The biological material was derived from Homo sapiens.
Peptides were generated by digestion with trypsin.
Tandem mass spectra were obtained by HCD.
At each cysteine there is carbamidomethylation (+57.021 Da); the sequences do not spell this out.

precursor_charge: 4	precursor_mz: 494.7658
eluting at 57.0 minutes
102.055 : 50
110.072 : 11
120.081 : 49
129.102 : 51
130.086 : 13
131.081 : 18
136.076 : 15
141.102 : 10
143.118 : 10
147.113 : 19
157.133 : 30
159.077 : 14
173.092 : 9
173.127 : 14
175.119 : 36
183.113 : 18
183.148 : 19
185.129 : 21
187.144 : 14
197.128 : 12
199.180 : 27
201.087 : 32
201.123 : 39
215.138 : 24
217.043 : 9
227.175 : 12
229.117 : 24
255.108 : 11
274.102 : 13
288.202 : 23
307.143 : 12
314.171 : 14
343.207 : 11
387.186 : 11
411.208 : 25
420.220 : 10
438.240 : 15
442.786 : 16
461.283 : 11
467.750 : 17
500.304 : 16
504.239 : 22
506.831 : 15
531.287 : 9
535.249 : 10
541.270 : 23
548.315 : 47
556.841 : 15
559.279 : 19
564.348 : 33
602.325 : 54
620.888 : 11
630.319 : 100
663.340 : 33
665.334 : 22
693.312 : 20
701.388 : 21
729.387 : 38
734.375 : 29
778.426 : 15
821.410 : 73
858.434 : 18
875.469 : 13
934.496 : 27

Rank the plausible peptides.
DRVTSAVEALLSADSASRK 99%

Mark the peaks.
y1+ +K (147.11), y4+ +ASR (461.28), y5+ +S (548.32), y6+ +D (663.34), y7+ +A (734.38), y8+ +S (821.41), y8++ (411.21), y9+ +L (934.50), y9++ (467.75), b5+ (559.28), b6+ +A (630.32), b7+ +V (729.39), b8+ +E (858.43), y1-H2O+ (129.10), y1-NH3+ (130.09), y5-NH3+ (531.29), b2-NH3+ (255.11), b5-H2O+ (541.27), a3+ (343.21), a6+ (602.33), a7+ (701.39), int SAD (274.10), int EAL (314.17), int SAVE (387.19), immonium E (102.06)

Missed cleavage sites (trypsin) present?
2, on the C-terminal side of R2 and R18.